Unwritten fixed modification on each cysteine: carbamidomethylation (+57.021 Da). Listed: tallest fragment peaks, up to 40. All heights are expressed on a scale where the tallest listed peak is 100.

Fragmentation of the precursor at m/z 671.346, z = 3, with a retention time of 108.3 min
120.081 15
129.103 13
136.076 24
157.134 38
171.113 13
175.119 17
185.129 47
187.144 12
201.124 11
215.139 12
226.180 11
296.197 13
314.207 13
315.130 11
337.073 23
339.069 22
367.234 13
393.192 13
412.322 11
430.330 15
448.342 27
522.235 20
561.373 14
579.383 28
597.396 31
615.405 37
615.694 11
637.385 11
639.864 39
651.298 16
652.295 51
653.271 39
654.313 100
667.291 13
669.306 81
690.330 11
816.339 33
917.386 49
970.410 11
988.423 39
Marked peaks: 175.119 = y1 +R, 393.192 = y3 +SM, 522.235 = y4 +E, 653.271 = y5 +M, 816.339 = y6 +Y, 917.386 = y7 +T, 988.423 = y8 +A, 185.129 = b2 +AL, 597.396 = b6, 970.410 = y8-18, 367.234 = b4-18, 579.383 = b6-18, 157.134 = a2, 296.197 = internal LVT-18, 314.207 = internal LVT, 315.130 = internal AEN, 136.076 = Imm-Y
Proposed sequence: ALVTLVAENLATYMESMR 0.99
Modified residues: none | Backbone bonds with an ion: 9 of 17 | Source protein: Ubiquitin carboxyl-terminal hydrolase 9X (USP9X, Q93008) | Taxon: Homo sapiens | Measured neutral mass: 2011.016 Da | Stretches of unproven order: A1-L2, V3-V6, A7-L10, S16-M17

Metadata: The sample was sourced from Homo sapiens. Sample details: material: bladder tissue; method: LC-MS/MS, Q Exactive HF. Frag. method: HCD.